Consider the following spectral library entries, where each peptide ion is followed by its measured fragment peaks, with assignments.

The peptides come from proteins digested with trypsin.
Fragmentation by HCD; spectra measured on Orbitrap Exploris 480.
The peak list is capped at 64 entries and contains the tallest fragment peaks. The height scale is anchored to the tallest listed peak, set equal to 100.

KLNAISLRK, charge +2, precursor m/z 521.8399
120.081 | 6
129.102 | 100 = y1-H2O
130.087 | 11 = y1-NH3
131.081 | 8
136.076 | 9
143.118 | 28
147.113 | 14 = y1
158.093 | 5
159.077 | 5
171.113 | 5
175.119 | 21
181.098 | 4
183.113 | 4
197.141 | 3
197.165 | 7
198.124 | 5
199.180 | 7
201.122 | 3
209.093 | 4
216.135 | 7
224.175 | 4 = b2-H2O
226.028 | 3
228.980 | 9
237.124 | 3
241.051 | 22
242.186 | 4 = b2
265.118 | 4
275.210 | 3
288.204 | 5
312.166 | 5
329.192 | 10
351.157 | 3
352.208 | 4
398.181 | 4
428.195 | 22
428.263 | 5
442.233 | 8
457.793 | 13 = y8^2
485.230 | 3
503.331 | 12 = y4
512.277 | 4
512.781 | 8
513.319 | 5 = prec-NH3^2
539.296 | 6
557.307 | 9
616.414 | 9 = y5
632.374 | 4
650.324 | 4
668.340 | 13
673.398 | 8
686.348 | 12
687.455 | 6 = y6
703.414 | 8
786.484 | 6
801.483 | 60 = y7
802.476 | 25
803.467 | 3
814.447 | 4
816.348 | 7
883.469 | 4
914.583 | 22 = y8
925.548 | 5
929.463 | 7
999.469 | 5
Conf.: 0.99

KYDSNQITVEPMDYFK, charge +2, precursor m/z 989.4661
120.081 | 13 = imm. F
129.102 | 25 = y1-H2O
130.086 | 7 = y1-NH3
136.076 | 13 = imm. Y
147.113 | 13 = y1
175.119 | 11
228.994 | 4
270.110 | 4
290.146 | 12
294.181 | 13 = y2
311.138 | 4
344.127 | 12 = int(PMD)
407.192 | 5 = b3
416.288 | 5
457.245 | 10 = y3
474.199 | 4
537.290 | 10
551.258 | 7
572.270 | 6 = y4
591.241 | 4 = b5-NH3
608.257 | 4
630.293 | 5
631.301 | 5
648.319 | 5
664.347 | 4
685.354 | 4
719.299 | 6 = b6-NH3
730.364 | 5
736.324 | 6 = b6
776.439 | 4
777.439 | 4
779.365 | 7
799.379 | 6
800.367 | 36 = y6
821.410 | 4 = a7
826.465 | 7
832.394 | 4
849.412 | 9 = b7
878.434 | 11
911.396 | 5 = y7-H2O
929.407 | 10 = y7
936.955 | 16
944.497 | 6
945.480 | 12
950.458 | 5 = b8
961.525 | 100
971.489 | 7
972.471 | 14
980.964 | 5 = prec-NH3^2
991.509 | 10
1028.475 | 5 = y8
1049.530 | 7 = b9
1073.525 | 7
1074.522 | 9
1129.523 | 17 = y9
1160.564 | 4 = b10-H2O
1161.557 | 7
1178.571 | 14 = b10
1242.606 | 7 = y10
1441.684 | 4
1484.743 | 4
1485.792 | 5
1521.675 | 5 = b13
1522.706 | 5
Conf.: 0.99

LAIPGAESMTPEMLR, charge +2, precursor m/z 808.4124
127.086 | 5 = int(PG-CO)
136.076 | 4
155.082 | 25 = int(PG)
157.097 | 6
157.134 | 16 = a2
175.119 | 18 = y1
183.149 | 4 = int(IP-CO)
185.097 | 5
185.128 | 47 = b2
198.123 | 4
201.087 | 4 = int(AE)
211.144 | 3 = int(IP)
226.119 | 29 = int(PGA)
228.972 | 4
253.192 | 4
258.109 | 3 = int(GAE)
268.130 | 5
286.140 | 4
288.203 | 4 = y2
298.213 | 4 = b3
309.156 | 7
327.166 | 7
337.151 | 5
355.161 | 27 = int(PGAE)
398.202 | 4
410.242 | 4
419.244 | 7 = y3
426.198 | 11
435.235 | 20
509.233 | 6
550.266 | 4
573.236 | 5 = int(PGAESM)
618.804 | 4
619.306 | 4
627.811 | 28
645.339 | 39 = y5
650.804 | 10 = y12-H2O^2
651.305 | 11 = y12-H2O^2 iso1
656.270 | 4
659.810 | 100 = y12^2
674.282 | 5
716.355 | 4 = y13^2
716.854 | 5 = y13^2 iso1
729.364 | 3 = y6-NH3
746.387 | 24 = y6
791.409 | 4
829.423 | 15
893.422 | 19
900.463 | 19
964.459 | 26 = y8
966.441 | 16
1029.501 | 11
1093.501 | 17 = y9
1097.476 | 10
1100.545 | 8
1157.564 | 16
1159.552 | 3
1164.540 | 9 = y10
1168.516 | 11
1221.559 | 22 = y11
1254.615 | 50
1318.612 | 48 = y12
1331.570 | 6
1432.640 | 5
Conf.: 0.99